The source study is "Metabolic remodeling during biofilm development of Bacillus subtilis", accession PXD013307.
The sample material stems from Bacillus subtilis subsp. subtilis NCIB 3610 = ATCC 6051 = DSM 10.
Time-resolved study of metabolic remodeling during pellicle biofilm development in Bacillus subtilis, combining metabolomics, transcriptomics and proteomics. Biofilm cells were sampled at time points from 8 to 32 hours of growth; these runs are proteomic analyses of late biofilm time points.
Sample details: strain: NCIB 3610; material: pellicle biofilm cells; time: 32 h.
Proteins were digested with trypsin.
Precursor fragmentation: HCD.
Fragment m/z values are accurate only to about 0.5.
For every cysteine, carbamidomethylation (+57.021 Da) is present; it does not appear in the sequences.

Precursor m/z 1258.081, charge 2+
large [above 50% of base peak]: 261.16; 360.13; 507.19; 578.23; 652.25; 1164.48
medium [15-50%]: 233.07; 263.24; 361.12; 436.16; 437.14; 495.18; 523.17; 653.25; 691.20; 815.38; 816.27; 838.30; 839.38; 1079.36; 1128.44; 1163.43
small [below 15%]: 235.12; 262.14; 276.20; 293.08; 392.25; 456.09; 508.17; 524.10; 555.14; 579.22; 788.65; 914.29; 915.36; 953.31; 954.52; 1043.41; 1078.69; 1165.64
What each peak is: y2 +EK 276.20, y3 +C 436.16, y4 +A 507.19, y5 +A 578.23, y6 +I 691.20, y7 +F 838.30, y8 +D 953.31, y10 +PI 1163.43, y18++ 1078.69, y19++ +V 1128.44, b2 +PY 261.16, b3 +V 360.13, b4 +Y 523.17, b5 +E 652.25, b6 +Y 815.38, b7 +V 914.29, b8 +E 1043.41, a2 233.07, a4 495.18, b3 M+1 361.12, y3 M+1 437.14, y4 M+1 508.17, b4 M+1 524.10, y5 M+1 579.22, b5 M+1 653.25, b6 M+1 816.27
Interpretation: PYVYEYVEGDHPIDFIAACEK (confidence 99%)
Chemical formula: C116H163N25O36S
Cleavages seen: 15 of 20
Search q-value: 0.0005
Protein match: Putative teichuronic acid biosynthesis glycosyltransferase TuaH (tuaH, O32267)
Precursor neutral mass: 2514.147 Da